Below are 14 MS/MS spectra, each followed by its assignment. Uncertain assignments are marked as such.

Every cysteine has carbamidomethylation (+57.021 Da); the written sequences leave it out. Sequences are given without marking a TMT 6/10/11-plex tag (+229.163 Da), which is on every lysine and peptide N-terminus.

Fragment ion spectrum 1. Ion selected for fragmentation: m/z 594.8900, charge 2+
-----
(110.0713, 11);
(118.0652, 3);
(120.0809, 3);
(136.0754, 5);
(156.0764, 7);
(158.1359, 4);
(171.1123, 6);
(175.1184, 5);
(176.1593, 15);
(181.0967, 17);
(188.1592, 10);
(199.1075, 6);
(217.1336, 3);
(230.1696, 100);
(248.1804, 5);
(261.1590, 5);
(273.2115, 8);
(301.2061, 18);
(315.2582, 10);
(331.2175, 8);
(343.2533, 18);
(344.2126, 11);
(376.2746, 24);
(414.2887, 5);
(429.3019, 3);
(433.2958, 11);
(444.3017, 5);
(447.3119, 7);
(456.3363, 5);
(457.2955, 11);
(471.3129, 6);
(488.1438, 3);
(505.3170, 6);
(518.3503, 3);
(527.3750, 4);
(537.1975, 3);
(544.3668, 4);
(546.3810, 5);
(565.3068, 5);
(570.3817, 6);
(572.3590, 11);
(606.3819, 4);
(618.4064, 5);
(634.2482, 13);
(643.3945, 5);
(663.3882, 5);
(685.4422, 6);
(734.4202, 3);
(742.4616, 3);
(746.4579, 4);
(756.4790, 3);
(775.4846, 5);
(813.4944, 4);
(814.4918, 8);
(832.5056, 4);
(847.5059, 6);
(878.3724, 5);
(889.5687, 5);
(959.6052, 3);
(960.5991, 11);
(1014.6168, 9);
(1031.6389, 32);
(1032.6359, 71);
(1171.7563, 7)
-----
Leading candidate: ALGTAIGK (confidence 0.90)
PTMs: only the fixed ones; Chemical formula: C48[13C]8H99N11[15N]2O14; Monoisotopic mass: 1187.7644 Da; Neutral mass: 1187.765 Da
Explained peaks: y1 at 376.2746, y2 at 433.2958, y3 at 546.3810, y6 at 775.4846, b1 at 301.2061, b2 at 414.2887, b3 at 471.3129, b4 at 572.3590, b5 at 643.3945, b6 at 756.4790, b7 at 813.4944, a1 at 273.2115, a4 at 544.3668, tag ion at 230.1696

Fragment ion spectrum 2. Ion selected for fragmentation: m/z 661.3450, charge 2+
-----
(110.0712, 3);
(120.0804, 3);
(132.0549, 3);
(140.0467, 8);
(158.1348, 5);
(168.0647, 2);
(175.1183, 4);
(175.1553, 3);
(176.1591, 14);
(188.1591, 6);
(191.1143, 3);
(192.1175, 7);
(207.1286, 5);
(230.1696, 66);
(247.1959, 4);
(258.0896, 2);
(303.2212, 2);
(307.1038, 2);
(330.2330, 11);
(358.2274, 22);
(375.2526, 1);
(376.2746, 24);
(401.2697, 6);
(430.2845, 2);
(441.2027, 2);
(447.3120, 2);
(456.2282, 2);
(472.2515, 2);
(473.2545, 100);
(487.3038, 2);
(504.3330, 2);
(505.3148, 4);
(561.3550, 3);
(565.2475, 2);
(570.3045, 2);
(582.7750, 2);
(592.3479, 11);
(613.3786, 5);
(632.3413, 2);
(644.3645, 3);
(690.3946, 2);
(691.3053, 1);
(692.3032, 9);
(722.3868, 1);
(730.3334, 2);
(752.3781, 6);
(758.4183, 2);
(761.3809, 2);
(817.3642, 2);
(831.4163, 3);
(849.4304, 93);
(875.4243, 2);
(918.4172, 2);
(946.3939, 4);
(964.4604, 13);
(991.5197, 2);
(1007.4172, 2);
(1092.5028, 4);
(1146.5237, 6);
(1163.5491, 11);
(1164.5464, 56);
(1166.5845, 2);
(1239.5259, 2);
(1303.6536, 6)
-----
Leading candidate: NEPCSEK (confidence 0.75) / something else (confidence 0.25)
Neutral mass: 1320.675 Da
Explained peaks: y1 at 376.2746, y2 at 505.3148, y3 at 592.3479, y4 at 752.3781, y5 at 849.4304, b2 at 473.2545, b3 at 570.3045, b4 at 730.3334, b5 at 817.3642, y2-H2O at 487.3038, y5-H2O at 831.4163, b2-NH3 at 456.2282, int PC at 258.0896, tag ion at 230.1696

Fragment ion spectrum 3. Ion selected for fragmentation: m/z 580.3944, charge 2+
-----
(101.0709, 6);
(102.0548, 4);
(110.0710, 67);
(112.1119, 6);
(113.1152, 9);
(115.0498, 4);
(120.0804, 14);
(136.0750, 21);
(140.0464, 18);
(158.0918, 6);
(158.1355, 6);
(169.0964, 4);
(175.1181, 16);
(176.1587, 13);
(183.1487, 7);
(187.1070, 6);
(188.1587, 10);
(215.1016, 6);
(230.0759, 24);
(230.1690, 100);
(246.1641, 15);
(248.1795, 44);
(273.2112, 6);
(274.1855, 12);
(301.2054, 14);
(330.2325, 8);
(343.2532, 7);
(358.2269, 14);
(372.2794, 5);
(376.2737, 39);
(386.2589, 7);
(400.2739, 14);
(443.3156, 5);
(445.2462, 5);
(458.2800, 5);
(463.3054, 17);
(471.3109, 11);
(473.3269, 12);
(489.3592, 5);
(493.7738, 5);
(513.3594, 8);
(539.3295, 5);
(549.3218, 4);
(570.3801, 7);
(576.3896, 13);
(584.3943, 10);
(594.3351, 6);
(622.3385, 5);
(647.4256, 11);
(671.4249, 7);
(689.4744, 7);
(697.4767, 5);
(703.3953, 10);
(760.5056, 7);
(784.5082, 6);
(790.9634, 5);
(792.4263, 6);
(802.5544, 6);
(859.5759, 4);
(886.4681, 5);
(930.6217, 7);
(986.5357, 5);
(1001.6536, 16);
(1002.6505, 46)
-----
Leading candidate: AVASILK (confidence 0.50) / something else (confidence 0.50)
Neutral mass: 1158.774 Da
Explained peaks: y1 at 376.2737, y2 at 489.3592, y4 at 689.4744, y5 at 760.5056, y6 at 859.5759, b1 at 301.2054, b2 at 400.2739, b3 at 471.3109, b5 at 671.4249, b6 at 784.5082, a1 at 273.2112, a2 at 372.2794, a3 at 443.3156, tag ion at 230.1690

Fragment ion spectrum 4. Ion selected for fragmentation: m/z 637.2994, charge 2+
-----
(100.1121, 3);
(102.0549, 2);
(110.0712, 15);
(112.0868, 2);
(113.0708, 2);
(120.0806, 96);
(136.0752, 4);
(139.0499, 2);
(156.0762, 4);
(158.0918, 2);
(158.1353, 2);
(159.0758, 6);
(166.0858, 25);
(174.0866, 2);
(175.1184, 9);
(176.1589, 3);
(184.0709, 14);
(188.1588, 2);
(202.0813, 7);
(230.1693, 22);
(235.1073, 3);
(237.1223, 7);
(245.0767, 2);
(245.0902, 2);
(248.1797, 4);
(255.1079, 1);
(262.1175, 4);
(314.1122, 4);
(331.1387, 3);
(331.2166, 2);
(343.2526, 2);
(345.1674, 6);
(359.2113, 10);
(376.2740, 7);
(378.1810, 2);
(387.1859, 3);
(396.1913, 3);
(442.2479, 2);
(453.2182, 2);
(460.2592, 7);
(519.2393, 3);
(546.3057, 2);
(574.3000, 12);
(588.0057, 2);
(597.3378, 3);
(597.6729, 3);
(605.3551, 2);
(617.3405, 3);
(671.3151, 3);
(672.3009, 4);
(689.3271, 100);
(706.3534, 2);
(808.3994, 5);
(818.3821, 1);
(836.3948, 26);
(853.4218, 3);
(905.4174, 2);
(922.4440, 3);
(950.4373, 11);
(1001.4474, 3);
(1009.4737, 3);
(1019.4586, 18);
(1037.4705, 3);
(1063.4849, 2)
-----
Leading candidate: ETNDFNSAF (confidence 0.98)
PTMs: only the fixed ones; Chemical formula: C53[13C]4H81N12[15N]O20; Monoisotopic mass: 1272.5825 Da; Neutral mass: 1272.584 Da
Explained peaks: y1 at 166.0858, y2 at 237.1223, b1 at 359.2113, b2 at 460.2592, b3 at 574.3000, b4 at 689.3271, b5 at 836.3948, b6 at 950.4373, b7 at 1037.4705, b2-H2O at 442.2479, b4-H2O at 671.3151, b4-NH3 at 672.3009, b5-H2O at 818.3821, b7-H2O at 1019.4586, a1 at 331.2166, a3 at 546.3057, a5 at 808.3994, a6 at 922.4440, a7 at 1009.4737, int SA at 159.0758, int NS-CO at 174.0866, int NS-H2O at 184.0709, int NS at 202.0813, int FN at 262.1175, imm E at 102.0549, imm F at 120.0806, tag ion at 230.1693

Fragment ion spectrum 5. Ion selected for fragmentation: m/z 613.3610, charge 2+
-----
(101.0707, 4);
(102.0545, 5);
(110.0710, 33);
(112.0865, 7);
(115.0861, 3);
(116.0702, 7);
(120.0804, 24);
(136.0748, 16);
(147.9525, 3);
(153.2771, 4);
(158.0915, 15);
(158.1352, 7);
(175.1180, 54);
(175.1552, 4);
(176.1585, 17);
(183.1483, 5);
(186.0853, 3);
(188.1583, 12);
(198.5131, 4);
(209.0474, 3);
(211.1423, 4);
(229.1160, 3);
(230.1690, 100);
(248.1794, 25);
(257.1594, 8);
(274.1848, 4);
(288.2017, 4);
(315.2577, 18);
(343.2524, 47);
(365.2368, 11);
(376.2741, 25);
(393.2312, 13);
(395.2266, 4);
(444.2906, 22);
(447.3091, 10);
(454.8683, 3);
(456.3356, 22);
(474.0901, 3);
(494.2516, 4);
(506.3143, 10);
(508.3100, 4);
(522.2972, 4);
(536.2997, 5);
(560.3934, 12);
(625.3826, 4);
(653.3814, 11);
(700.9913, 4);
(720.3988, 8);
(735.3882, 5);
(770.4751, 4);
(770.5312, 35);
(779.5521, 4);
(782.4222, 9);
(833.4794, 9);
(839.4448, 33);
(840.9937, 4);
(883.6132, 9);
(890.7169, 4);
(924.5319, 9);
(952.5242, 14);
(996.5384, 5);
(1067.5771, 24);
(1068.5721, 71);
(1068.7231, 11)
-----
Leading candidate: YLFEGLVR (confidence 0.95)
PTMs: only the fixed ones; Chemical formula: C56[13C]4H93N12[15N]O14; Monoisotopic mass: 1224.7069 Da; Neutral mass: 1224.707 Da
Explained peaks: y1 at 175.1180, y2 at 274.1848, y4 at 444.2906, y6 at 720.3988, y7 at 833.4794, b1 at 393.2312, b2 at 506.3143, b3 at 653.3814, b4 at 782.4222, b5 at 839.4448, b6 at 952.5242, y1-NH3 at 158.0915, y2-NH3 at 257.1594, a1 at 365.2368, a3 at 625.3826, a6 at 924.5319, imm E at 102.0545, imm R-NH3 at 112.0865, imm F at 120.0804, imm Y at 136.0748, tag ion at 230.1690

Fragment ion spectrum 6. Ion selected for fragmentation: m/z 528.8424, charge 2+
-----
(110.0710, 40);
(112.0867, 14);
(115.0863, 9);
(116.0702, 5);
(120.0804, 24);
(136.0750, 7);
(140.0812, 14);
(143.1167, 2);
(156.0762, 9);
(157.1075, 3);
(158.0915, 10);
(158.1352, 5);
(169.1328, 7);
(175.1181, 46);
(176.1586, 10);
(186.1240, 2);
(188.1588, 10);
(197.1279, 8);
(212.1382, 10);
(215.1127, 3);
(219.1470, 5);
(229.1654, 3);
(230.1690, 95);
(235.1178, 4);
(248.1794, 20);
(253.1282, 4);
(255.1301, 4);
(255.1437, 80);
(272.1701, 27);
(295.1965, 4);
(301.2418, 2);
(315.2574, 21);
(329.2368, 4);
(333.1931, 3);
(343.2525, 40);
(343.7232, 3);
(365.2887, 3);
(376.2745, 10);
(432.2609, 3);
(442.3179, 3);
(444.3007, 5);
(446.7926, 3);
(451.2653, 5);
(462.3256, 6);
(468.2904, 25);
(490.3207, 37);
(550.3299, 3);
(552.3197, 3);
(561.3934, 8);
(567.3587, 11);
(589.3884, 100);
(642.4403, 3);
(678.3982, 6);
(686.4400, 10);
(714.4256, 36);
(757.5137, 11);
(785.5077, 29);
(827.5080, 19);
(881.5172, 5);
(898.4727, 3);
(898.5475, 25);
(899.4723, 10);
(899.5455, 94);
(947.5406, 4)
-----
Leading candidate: LFVPVPR (confidence 0.95)
PTMs: only the fixed ones; Chemical formula: C49[13C]4H86N11[15N]O10; Monoisotopic mass: 1055.6694 Da; Neutral mass: 1055.670 Da
Explained peaks: y1 at 175.1181, y2 at 272.1701, y4 at 468.2904, y5 at 567.3587, y6 at 714.4256, b1 at 343.2525, b2 at 490.3207, b3 at 589.3884, b4 at 686.4400, b5 at 785.5077, y1-H2O at 157.1075, y1-NH3 at 158.0915, y2-NH3 at 255.1437, y4-NH3 at 451.2653, y5-NH3 at 550.3299, a1 at 315.2574, a2 at 462.3256, a3 at 561.3934, a5 at 757.5137, int VP-CO at 169.1328, int VP at 197.1279, imm R-NH3 at 112.0867, imm F at 120.0804, tag ion at 230.1690

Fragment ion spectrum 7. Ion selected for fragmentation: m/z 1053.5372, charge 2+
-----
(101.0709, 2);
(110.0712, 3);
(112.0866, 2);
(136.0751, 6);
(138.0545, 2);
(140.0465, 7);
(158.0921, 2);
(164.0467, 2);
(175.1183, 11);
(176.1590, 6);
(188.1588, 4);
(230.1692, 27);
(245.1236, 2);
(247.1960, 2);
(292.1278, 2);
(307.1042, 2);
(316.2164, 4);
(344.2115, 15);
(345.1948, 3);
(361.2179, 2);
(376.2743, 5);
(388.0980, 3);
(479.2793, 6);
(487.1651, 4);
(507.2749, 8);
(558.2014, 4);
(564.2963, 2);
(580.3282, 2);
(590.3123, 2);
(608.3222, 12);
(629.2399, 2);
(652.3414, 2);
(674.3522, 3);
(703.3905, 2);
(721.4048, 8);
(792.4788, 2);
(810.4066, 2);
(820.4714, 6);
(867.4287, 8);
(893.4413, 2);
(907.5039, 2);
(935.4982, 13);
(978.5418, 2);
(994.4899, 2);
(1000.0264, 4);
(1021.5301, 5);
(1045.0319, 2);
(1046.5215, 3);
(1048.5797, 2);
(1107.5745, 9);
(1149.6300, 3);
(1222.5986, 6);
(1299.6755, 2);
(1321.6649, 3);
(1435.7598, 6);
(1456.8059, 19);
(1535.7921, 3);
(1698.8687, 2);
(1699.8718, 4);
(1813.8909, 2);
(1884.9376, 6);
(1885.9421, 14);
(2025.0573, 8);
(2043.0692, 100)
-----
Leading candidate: NYTLVDLTM[Oxidation]ASYQVSR (confidence 0.99)
PTMs: oxidation on M9; Chemical formula: C89[13C]4H149N22[15N]O30S; Monoisotopic mass: 2105.0666 Da; Neutral mass: 2105.060 Da
Explained peaks: y1 at 175.1183, y3 at 361.2179, y5 at 652.3414, y7 at 810.4066, b1 at 344.2115, b2 at 507.2749, b3 at 608.3222, b4 at 721.4048, b5 at 820.4714, b6 at 935.4982, b7 at 1048.5797, b8 at 1149.6300, y1-NH3 at 158.0921, y2-NH3 at 245.1236, y8-CH4SO at 893.4413, y9-CH4SO at 994.4899, y10-CH4SO at 1107.5745, y11-CH4SO at 1222.5986, y12-CH4SO at 1321.6649, y14-CH4SO at 1535.7921, y15-CH4SO at 1698.8687, b3-H2O at 590.3123, b4-H2O at 703.3905, a1 at 316.2164, a2 at 479.2793, a3 at 580.3282, a5 at 792.4788, a6 at 907.5039, precursor-CH4SO^2 at 1021.5301, precursor-NH3^2 at 1045.0319, imm Q at 101.0709, imm R-NH3 at 112.0866, imm Y at 136.0751, tag ion at 230.1692

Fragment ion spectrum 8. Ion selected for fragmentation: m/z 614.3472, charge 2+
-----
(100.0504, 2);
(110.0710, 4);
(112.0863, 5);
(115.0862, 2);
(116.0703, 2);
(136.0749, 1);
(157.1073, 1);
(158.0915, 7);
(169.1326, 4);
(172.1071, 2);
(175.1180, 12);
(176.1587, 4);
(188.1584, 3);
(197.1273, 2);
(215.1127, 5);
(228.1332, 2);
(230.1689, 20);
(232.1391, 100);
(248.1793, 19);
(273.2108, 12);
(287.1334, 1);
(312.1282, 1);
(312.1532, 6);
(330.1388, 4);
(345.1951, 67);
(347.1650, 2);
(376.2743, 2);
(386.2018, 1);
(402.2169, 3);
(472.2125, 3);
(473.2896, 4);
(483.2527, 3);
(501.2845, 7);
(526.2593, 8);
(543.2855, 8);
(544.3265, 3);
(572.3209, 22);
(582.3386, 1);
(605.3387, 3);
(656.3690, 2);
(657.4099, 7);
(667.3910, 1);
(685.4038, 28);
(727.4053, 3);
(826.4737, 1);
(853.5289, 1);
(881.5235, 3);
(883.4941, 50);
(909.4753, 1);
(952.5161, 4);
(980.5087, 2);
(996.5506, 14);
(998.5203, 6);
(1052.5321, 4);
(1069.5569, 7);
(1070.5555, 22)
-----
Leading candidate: VNELPVDGR (confidence 0.80) / something else (confidence 0.20)
Neutral mass: 1226.680 Da
Explained peaks: y1 at 175.1180, y2 at 232.1391, y3 at 347.1650, y5 at 543.2855, y6 at 656.3690, b3 at 572.3209, b4 at 685.4038, b6 at 881.5235, b7 at 996.5506, y1-H2O at 157.1073, y1-NH3 at 158.0915, y2-NH3 at 215.1127, y3-NH3 at 330.1388, y5-NH3 at 526.2593, b4-H2O at 667.3910, a3 at 544.3265, a4 at 657.4099, a6 at 853.5289, precursor-H2O^2 at 605.3387, int PV-CO at 169.1326, int PV at 197.1273, int PVD at 312.1532, imm R-NH3 at 112.0863, tag ion at 230.1689

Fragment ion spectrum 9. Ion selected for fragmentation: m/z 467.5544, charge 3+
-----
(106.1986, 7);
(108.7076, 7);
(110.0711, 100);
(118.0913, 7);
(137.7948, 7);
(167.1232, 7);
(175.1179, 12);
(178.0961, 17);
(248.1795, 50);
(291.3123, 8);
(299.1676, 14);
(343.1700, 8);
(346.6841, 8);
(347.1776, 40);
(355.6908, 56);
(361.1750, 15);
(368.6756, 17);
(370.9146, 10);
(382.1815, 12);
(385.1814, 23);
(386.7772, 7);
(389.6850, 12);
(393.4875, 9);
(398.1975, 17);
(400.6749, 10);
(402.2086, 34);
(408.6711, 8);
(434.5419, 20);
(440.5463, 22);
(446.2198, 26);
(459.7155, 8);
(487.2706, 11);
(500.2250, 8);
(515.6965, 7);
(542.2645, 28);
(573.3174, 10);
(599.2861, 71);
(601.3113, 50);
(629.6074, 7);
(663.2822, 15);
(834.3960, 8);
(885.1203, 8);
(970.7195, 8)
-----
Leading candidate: no reliable match
Neutral mass: 1399.641 Da

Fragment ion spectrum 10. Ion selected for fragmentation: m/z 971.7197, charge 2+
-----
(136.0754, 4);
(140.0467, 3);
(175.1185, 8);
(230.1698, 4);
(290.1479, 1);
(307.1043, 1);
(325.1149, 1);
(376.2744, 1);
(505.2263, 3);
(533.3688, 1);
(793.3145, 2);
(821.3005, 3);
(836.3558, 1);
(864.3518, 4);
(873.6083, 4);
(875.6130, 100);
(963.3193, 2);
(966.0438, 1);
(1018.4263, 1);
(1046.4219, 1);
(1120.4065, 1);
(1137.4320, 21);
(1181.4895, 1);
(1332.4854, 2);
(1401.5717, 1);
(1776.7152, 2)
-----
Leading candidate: no reliable match
Neutral mass: 1941.425 Da

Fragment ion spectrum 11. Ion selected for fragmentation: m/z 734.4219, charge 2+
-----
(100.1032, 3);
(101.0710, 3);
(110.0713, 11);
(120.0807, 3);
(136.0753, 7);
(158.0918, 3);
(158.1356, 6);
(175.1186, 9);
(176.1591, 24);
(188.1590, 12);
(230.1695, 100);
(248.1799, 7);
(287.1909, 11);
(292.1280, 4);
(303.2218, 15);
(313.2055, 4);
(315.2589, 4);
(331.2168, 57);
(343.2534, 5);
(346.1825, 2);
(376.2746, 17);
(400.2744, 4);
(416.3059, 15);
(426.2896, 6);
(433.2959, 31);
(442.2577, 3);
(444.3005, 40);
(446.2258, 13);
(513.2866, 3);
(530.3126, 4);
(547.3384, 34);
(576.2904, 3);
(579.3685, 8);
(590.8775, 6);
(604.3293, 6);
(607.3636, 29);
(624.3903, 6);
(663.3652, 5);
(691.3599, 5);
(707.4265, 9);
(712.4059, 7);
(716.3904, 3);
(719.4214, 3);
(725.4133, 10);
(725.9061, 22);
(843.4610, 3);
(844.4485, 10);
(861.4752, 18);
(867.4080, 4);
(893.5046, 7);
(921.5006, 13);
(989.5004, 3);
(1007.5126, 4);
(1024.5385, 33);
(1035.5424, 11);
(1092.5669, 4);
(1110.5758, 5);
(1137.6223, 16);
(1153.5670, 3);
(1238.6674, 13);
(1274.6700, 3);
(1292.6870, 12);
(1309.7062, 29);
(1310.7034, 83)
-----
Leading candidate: TIYQWNGK (confidence 0.90)
PTMs: only the fixed ones; Chemical formula: C63[13C]8H108N14[15N]2O17; Monoisotopic mass: 1466.8287 Da; Neutral mass: 1466.829 Da
Explained peaks: y1 at 376.2746, y2 at 433.2959, y3 at 547.3384, y5 at 861.4752, y6 at 1024.5385, y7 at 1137.6223, b1 at 331.2168, b2 at 444.3005, b3 at 607.3636, b5 at 921.5006, b6 at 1035.5424, b7 at 1092.5669, y3-NH3 at 530.3126, y4-NH3 at 716.3904, y5-NH3 at 844.4485, y6-NH3 at 1007.5126, b2-H2O at 426.2896, a1 at 303.2218, a2 at 416.3059, a3 at 579.3685, a5 at 893.5046, precursor-H2O^2 at 725.4133, precursor-NH3^2 at 725.9061, int YQ at 292.1280, imm Q at 101.0710, imm Y at 136.0753, tag ion at 230.1695

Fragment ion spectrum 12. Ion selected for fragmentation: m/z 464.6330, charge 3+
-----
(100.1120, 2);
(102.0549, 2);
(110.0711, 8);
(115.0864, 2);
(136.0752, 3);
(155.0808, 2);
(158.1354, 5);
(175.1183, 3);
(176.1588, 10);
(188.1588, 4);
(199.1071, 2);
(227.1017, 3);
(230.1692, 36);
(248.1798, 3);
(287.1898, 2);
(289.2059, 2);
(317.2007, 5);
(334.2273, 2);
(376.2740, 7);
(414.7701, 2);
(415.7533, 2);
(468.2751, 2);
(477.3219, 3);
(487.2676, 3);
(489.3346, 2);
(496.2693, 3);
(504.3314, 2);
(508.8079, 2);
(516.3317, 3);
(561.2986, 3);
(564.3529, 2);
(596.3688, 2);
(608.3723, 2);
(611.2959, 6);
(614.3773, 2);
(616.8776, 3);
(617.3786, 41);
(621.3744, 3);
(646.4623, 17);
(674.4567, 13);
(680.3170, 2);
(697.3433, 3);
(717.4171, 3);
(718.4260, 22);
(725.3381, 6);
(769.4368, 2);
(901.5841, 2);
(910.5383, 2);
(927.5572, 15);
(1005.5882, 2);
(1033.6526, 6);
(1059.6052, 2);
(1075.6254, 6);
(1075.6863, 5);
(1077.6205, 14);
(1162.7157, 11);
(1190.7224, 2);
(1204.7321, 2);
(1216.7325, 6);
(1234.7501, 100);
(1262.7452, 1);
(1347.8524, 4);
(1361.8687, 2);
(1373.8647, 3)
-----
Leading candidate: SKPGTSK (confidence 0.80) / something else (confidence 0.20)
Neutral mass: 1390.877 Da
Explained peaks: y1 at 376.2740, y3 at 564.3529, y4 at 621.3744, y5 at 718.4260, y6 at 1075.6863, b1 at 317.2007, b2 at 674.4567, b4^2 at 414.7701, b6^2 at 508.8079, a1 at 289.2059, a2 at 646.4623, tag ion at 230.1692

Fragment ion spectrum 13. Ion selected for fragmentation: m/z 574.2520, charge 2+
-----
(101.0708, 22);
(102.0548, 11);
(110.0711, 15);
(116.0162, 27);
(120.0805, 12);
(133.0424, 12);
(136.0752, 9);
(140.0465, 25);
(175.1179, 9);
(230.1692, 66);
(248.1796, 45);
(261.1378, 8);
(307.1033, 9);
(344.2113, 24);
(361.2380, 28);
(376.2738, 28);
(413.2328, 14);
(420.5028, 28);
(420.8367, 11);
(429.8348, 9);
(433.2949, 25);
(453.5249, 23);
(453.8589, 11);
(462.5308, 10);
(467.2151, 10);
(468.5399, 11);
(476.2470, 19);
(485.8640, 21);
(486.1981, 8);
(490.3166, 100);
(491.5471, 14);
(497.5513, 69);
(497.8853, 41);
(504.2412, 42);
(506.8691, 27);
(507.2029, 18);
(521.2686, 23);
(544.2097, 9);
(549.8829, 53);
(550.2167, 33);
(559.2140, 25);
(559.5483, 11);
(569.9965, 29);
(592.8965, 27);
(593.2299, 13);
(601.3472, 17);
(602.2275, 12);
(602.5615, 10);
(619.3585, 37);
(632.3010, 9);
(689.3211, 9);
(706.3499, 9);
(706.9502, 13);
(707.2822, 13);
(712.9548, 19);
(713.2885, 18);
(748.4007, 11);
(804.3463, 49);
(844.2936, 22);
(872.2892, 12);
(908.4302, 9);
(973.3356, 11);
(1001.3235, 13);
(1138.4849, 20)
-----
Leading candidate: none found
Neutral mass: 1146.489 Da

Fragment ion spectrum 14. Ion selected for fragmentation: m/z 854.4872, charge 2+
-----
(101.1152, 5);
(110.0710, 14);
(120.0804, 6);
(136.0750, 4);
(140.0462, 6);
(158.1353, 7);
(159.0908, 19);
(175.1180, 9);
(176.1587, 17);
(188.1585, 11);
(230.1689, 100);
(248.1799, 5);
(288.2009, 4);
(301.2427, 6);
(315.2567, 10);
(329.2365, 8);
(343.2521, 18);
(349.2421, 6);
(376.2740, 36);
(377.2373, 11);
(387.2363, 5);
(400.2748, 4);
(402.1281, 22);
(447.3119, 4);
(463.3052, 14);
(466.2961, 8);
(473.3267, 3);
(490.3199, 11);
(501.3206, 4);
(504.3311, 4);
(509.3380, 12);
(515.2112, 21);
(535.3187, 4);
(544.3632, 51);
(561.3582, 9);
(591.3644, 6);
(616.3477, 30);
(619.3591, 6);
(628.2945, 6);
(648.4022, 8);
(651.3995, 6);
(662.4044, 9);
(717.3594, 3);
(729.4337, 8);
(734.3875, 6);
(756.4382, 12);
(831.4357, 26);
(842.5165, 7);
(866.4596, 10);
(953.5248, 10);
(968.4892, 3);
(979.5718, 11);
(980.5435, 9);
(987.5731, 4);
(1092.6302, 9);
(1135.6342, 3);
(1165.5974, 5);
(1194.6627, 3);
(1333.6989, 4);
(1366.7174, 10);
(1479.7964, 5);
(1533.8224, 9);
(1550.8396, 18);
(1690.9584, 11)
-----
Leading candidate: LGTDILGSMQSK (confidence 0.98)
PTMs: only the fixed ones; Chemical formula: C68[13C]8H132N16[15N]2O23S; Monoisotopic mass: 1706.9643 Da; Neutral mass: 1706.960 Da
Explained peaks: y1 at 376.2740, y2 at 463.3052, y3 at 591.3644, y6 at 866.4596, y8 at 1092.6302, b1 at 343.2521, b2 at 400.2748, b3 at 501.3206, b4 at 616.3477, b5 at 729.4337, b6 at 842.5165, a1 at 315.2567, a3 at 473.3267, tag ion at 230.1689

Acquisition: Taxon: Nematostella vectensis. Protein digestion was performed with trypsin. Measurements were performed with Q Exactive as the instrument.